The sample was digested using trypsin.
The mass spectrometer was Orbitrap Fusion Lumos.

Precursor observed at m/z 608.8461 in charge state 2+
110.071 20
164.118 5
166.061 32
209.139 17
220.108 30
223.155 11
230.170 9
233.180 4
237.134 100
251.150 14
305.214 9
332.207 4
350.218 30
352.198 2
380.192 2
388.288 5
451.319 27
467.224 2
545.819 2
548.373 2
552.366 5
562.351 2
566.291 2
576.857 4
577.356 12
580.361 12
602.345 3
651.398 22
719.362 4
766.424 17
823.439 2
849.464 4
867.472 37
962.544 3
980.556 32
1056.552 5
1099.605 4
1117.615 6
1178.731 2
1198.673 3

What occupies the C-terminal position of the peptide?
Residue: lysine (K).

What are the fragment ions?
110.071,H immonium
209.139,a2
223.155,int. HL-CO
237.134,b2
251.150,int. HL
305.214,intact tag
332.207,b3-H2O
350.218,b3
352.198,int. HLT
451.319,y1
467.224,int. HLTD
562.351,y2-H2O
566.291,b5
580.361,y2
651.398,y3
766.424,y4
849.464,y5-H2O
867.472,y5
962.544,y6-H2O
980.556,y6
1099.605,y7-H2O
1117.615,y7

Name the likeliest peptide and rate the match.
VHLTDAEK(tmtpro)
Probability correct: 0.99
Next best: none close

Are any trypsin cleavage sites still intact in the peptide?
No.